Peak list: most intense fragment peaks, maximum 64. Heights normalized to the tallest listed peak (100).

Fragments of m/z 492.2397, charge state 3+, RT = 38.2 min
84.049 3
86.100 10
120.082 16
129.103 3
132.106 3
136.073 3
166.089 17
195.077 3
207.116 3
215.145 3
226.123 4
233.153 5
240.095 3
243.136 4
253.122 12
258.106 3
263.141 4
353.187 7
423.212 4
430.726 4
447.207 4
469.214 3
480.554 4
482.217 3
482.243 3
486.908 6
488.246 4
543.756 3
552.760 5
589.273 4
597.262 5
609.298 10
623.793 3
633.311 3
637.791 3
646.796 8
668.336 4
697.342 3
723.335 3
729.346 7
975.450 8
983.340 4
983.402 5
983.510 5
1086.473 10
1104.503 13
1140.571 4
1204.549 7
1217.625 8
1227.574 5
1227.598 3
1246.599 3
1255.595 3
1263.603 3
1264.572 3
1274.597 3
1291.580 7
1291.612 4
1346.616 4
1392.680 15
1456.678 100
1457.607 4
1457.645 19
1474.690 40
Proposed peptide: QEIEDKM[+15.9949]KGFSF
Conf.: 0.90
Mods: oxidation on M7; Molecular formula: C65H99N15O22S; Theoretical neutral mass: 1473.6810 Da; Matched intensity: 38%; Bonds covered: 7 of 11; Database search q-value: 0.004; Observed mass: 1473.697 Da
Identified fragments:
ion	m/z
imm F	120.082
y1	166.089
b2-H2O	240.095
y2	253.122
b2	258.106
b3-H2O	353.187
y7++	430.726
b4-H2O	482.217
y9-H2O++	543.756
y9++	552.760
b5-H2O	597.262
y10++	609.298
b11-NH3++	646.796
y8	975.450
y9-H2O	1086.473
y9	1104.503
b10-H2O	1204.549
b11-H2O	1291.612
y11	1346.616
prec	1474.690

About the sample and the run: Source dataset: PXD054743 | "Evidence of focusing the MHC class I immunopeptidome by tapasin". Derived from Homo sapiens. These peptides were analyzed without prior protease digestion. Instrument = TripleTOF 5600.